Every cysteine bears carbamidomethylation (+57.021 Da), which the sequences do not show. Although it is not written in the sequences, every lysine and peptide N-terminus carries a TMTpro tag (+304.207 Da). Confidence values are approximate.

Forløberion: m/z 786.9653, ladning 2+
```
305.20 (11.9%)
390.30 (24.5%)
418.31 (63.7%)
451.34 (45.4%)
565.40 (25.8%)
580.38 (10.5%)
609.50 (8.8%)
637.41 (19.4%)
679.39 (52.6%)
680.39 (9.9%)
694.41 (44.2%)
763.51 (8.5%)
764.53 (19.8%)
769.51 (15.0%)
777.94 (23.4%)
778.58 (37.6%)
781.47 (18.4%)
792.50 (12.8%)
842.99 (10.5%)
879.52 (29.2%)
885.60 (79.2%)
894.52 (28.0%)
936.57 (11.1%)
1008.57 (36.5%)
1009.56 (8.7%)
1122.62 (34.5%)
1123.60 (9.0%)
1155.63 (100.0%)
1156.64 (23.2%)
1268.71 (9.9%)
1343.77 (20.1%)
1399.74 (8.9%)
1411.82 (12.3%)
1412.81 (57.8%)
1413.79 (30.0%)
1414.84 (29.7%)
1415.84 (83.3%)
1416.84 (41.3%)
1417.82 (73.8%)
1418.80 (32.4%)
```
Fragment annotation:
451.34,y1
580.38,y2
637.41,y3
694.41,y4
781.47,y5
894.52,y6
1008.57,y7
1155.63,y8
418.31,b1
565.40,b2
679.39,b3
792.50,b4
879.52,b5
936.57,b6
1122.62,b8
763.51,y5-H2O
390.30,a1
764.53,a4
777.94,precursor-H2O++
680.39,b3 13C
1009.56,y7 13C
1123.60,b8 13C
1156.64,y8 13C
Sequences that fit:
1) IFNLSGGEK (confidence 99%)
Mass error: -0.5 ppm; Explained intensity: 54%; Bond coverage: 8 of 8; Protein: Structural maintenance of chromosomes protein 4 (SMC4, Q9NTJ3); Protein positions: 1188-1196; Species: Homo sapiens; Residues whose order the peaks leave open: none

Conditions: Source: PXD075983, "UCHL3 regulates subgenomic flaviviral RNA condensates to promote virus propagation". Species sampled: Homo sapiens. Recorded for this sample: strain: HEK293; material: streptavidin pulldown of cell lysate; extract: biotinylated proteins (BASU proximity labelling, streptavidin enrichment); mixed conditions: ZIKV sfRNA-BoxB or control RNA motif, Zika virus or mock infection. Digested with trypsin. The peptide ions were fragmented by CID; the mass spectrometer was Q Exactive HF. MS2 resolution: low (0.5 m/z tolerance).